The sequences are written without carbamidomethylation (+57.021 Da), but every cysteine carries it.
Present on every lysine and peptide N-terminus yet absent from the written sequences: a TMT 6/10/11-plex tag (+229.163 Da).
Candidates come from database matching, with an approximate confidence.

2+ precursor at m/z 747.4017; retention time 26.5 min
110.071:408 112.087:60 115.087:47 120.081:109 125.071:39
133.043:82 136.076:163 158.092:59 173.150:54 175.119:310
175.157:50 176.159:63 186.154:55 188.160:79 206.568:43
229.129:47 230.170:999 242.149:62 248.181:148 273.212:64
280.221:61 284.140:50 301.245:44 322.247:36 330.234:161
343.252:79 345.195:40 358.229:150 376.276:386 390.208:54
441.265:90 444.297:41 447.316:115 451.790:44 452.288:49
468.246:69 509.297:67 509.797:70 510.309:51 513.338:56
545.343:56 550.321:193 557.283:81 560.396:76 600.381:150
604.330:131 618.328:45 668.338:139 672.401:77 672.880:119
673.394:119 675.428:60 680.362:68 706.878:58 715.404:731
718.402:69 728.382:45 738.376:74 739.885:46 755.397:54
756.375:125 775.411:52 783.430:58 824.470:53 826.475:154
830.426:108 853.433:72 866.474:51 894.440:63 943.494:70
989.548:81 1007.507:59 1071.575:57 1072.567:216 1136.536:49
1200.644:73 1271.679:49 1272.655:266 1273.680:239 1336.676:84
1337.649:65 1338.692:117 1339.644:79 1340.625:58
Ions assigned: 175.119: y1; 600.381: y5; 826.475: y7; 989.548: y8; 358.229: b1; 668.338: b3; 894.440: b5; 1007.507: b6; 158.092: y1-NH3; 229.129: y2-NH3; 441.265: b2-CH4SO; 604.330: b3-CH4SO; 830.426: b5-CH4SO; 1071.575: b7-CH4SO; 330.234: a1; 715.404: precursor-CH4SO²⁺; 112.087: R-NH3 immonium; 136.076: Y immonium; 230.170: whole tag
Peptide call: QM[Oxidation]YPELQIAR (prob. 99%)
Molecular formula: C63[13C]4H109N16[15N]O19S
Calculated monoisotopic mass: 1492.7911 Da
Mass error: -1.5 ppm
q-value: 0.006
Protein match: Amyloid beta precursor like protein 1 (APLP1, P51693)
Location: 97-106
Taxon: Homo sapiens
Precursor neutral mass: 1492.789 Da

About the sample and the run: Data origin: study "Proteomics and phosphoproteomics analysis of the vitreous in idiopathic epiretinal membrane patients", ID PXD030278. The sample was prepared from Homo sapiens. Experimental condition: material: vitreous humor. The digestion used trypsin. Spectra were acquired by HCD fragmentation; the instrument was Orbitrap Exploris 480.